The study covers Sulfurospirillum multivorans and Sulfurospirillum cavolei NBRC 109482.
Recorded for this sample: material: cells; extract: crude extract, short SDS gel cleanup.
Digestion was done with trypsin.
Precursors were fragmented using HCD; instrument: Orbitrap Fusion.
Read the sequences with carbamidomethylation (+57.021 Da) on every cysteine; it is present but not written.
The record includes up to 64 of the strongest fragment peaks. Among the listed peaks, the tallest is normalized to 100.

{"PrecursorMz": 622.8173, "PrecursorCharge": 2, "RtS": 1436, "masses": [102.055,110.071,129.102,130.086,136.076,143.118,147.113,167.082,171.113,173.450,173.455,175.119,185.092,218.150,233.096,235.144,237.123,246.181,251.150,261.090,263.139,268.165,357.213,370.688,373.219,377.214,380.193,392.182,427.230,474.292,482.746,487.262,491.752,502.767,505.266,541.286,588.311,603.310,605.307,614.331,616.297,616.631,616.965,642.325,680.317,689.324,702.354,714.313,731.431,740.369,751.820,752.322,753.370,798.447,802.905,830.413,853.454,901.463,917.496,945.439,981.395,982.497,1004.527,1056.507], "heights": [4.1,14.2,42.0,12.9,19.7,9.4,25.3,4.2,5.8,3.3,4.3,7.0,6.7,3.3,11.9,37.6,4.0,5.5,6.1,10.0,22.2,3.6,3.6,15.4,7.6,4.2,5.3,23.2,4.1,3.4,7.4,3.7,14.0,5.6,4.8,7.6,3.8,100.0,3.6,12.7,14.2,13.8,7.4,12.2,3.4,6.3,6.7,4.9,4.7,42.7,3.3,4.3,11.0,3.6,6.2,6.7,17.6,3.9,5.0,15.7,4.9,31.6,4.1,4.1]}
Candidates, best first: {"YVELHPETTR": "99%"}
Modifications: none
Elemental formula: C55H85N15O18
Monoisotopic mass: 1243.6197 Da
Cleavages seen: 7 of 9
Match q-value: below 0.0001
Observed mass: 1243.620 Da
Order not shown by the fragments: P6-E7
Assignments: 102.055 -> immonium E, 110.071 -> immonium H, 136.076 -> immonium Y, 175.119 -> y1, 235.144 -> a2, 251.150 -> int. LH, 263.139 -> b2, 370.688 -> y6²⁺, 377.214 -> y3, 380.193 -> int. ELH, 392.182 -> b3, 427.230 -> y7²⁺, 482.746 -> y8-H2O²⁺, 491.752 -> y8²⁺, 505.266 -> b4, 541.286 -> y9²⁺, 603.310 -> y5, 614.331 -> a5, 642.325 -> b5, 740.369 -> y6, 853.454 -> y7, 982.497 -> y8
Probable second peptide in the scan: EMVKDEESGEEKEVVK (3+, m/z 622.30): 147.113 -> y1, 246.181 -> y2, 261.090 -> b2, 474.292 -> y4, 731.431 -> y6, 917.496 -> y8, 1004.527 -> y9